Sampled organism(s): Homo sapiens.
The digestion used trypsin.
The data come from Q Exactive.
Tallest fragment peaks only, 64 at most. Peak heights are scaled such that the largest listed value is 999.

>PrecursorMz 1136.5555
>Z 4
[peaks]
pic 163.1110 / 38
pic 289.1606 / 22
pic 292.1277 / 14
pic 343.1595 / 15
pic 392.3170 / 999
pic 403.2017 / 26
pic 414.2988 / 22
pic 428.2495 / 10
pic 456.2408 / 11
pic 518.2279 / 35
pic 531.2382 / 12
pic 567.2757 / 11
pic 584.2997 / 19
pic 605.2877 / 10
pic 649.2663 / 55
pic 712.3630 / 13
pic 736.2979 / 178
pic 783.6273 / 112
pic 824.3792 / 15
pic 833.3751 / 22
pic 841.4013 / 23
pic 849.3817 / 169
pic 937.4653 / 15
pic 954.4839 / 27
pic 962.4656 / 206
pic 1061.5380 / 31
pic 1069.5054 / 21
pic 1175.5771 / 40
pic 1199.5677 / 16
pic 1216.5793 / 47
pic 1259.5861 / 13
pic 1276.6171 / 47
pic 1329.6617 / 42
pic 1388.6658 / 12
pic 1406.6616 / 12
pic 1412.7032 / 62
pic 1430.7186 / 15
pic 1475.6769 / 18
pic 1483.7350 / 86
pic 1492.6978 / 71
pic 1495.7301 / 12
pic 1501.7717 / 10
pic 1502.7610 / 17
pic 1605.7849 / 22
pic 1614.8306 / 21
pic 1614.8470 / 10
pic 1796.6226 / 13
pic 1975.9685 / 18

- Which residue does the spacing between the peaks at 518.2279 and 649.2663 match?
  The gap amounts to 131.0384; the matching residue is methionine (M) at residue mass 131.0405.

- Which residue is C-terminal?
  Residue: arginine (R).

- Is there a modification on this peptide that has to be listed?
  Yep: oxidation on M22.

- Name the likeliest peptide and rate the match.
  LDNLQQEIDFLTALYQAELSQM[Oxidation]QTQISETNVILSMDNNR
Confidence: 99%

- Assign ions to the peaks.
  289.1606 y2 | 292.1277 int. YQ | 343.1595 b3 | 403.2017 y3 | 428.2495 a4 | 456.2408 b4 | 518.2279 y4 | 567.2757 b5-NH3 | 584.2997 b5 | 649.2663 y5 | 712.3630 b6 | 736.2979 y6 | 824.3792 b7-NH3 | 841.4013 b7 | 849.3817 y7 | 937.4653 b8-NH3 | 954.4839 b8 | 962.4656 y8 | 1061.5380 y9 | 1069.5054 b9 | 1175.5771 y10 | 1199.5677 b10-NH3 | 1216.5793 b10 | 1259.5861 y11-NH3 | 1276.6171 y11 | 1329.6617 b11 | 1412.7032 b12-H2O | 1430.7186 b12 | 1475.6769 y13-NH3 | 1483.7350 b13-H2O | 1492.6978 y13 | 1605.7849 y14 | 1614.8306 b14

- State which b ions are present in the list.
  b3, b4, b5, b6, b7, b8, b9, b10, b11, b12 and b14.

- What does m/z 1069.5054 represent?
  At m/z 1069.5054 the ion is b9, which denotes the first 9 residues (LDNLQQEID), charge 1+.

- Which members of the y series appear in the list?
  y2, y3, y4, y5, y6, y7, y8, y9, y10, y11, y13 and y14.

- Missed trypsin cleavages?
  None were missed.